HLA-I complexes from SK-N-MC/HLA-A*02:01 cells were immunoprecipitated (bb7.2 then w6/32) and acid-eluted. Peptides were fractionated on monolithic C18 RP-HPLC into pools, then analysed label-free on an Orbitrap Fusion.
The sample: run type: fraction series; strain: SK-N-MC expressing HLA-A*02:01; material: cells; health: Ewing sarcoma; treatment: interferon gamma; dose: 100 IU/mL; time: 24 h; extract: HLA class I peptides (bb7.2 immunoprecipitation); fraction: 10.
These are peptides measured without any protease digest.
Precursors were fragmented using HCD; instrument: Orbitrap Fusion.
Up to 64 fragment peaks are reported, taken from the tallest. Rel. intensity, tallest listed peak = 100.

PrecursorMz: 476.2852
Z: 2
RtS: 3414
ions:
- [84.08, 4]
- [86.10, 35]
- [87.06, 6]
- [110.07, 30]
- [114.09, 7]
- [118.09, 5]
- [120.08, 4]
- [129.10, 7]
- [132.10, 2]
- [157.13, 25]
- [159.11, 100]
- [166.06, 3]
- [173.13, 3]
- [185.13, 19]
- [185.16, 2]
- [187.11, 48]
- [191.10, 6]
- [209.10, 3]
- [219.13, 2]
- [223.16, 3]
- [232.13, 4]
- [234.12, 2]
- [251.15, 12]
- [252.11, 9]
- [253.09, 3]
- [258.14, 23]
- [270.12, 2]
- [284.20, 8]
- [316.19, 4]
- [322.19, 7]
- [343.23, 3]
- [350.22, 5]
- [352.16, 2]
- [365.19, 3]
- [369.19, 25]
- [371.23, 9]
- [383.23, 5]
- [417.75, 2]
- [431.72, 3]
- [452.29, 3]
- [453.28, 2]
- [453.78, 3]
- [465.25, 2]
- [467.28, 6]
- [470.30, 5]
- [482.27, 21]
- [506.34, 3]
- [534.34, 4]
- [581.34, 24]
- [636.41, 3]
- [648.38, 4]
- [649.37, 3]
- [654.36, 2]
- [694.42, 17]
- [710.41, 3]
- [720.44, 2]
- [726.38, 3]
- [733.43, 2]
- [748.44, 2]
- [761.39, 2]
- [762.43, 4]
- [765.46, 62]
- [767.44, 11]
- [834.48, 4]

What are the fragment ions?
118.09 -> y1 | 232.13 -> y2 | 369.19 -> y3 | 482.27 -> y4 | 581.34 -> y5 | 694.42 -> y6 | 765.46 -> y7 | 383.23 -> y7^2 | 187.11 -> b2 | 258.14 -> b3 | 371.23 -> b4 | 470.30 -> b5 | 720.44 -> b7 | 834.48 -> b8 | 417.75 -> b8^2 | 352.16 -> y3-17 | 465.25 -> y4-17 | 748.44 -> y7-17 | 452.29 -> b5-18 | 159.11 -> a2 | 343.23 -> a4 | 467.28 -> precursor-18^2 | 157.13 -> internal-AL-28 | 185.13 -> internal-AL | 223.16 -> internal-IH-28 | 251.15 -> internal-IH | 252.11 -> internal-HN | 284.20 -> internal-VAL | 350.22 -> internal-VIH | 365.19 -> internal-IHN | 86.10 -> imm(L/I) | 87.06 -> imm(N) | 110.07 -> imm(H)

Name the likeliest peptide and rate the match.
SVALVIHNV
How sure: very strong, 99%
Other contenders: -